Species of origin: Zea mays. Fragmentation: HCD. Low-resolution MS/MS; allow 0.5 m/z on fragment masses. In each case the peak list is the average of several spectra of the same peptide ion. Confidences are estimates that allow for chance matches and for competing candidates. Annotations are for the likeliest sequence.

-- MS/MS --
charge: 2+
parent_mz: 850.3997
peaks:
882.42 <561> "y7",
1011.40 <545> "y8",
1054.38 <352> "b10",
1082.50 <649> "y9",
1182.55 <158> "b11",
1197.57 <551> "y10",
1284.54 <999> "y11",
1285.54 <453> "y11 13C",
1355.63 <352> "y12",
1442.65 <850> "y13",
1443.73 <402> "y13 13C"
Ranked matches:
1) WASASDAEVHQELEK	0.99
Modified residues: none
Theoretical neutral mass: 1698.7849 Da
Intensity explained: 100%